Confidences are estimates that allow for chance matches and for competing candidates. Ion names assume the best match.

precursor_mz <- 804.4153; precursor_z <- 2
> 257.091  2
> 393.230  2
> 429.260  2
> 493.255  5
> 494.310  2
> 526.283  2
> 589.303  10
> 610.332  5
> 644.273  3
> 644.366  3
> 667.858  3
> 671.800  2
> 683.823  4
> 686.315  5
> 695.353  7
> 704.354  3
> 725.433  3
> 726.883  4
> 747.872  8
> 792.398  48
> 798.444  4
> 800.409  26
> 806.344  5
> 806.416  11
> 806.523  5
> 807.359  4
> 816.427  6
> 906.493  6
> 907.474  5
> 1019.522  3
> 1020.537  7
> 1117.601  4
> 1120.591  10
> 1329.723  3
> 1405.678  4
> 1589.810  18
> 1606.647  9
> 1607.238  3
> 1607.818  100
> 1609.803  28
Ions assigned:
y3: 393.23
b4: 589.30
y11 2+: 667.86
b5-NH3: 686.32
y6: 695.35
y12 2+: 747.87
y7: 792.40
b6: 816.43
y9: 1019.52
y10: 1120.59
precursor: 1607.82
Top hit: IC[+57.0215]K[+86.0368]TNLPSNTAFR
Assignment confidence: 0.90
Other possibilities: none
Modified residues: carbamidomethylation on C2 and hydroxyisobutyrylation on K3 | Calculated mass: 1606.8137 Da | Precursor mass error: +1.4 ppm | Matched intensity: 52% | Backbone bonds with an ion: 7 of 12 | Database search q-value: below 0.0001 | Source protein: Xanthine dehydrogenase/oxidase (Xdh, Q00519) | Protein positions: 903-915 | Neutral mass: 1606.816 Da

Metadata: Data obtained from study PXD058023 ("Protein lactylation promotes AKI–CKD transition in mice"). This sample is of Mus musculus origin. Sample details: material: kidney. The digesting enzyme was trypsin. The mass spectrometer used for acquisition was timsTOF Pro. Note that fragments of known charge are reported as if singly charged.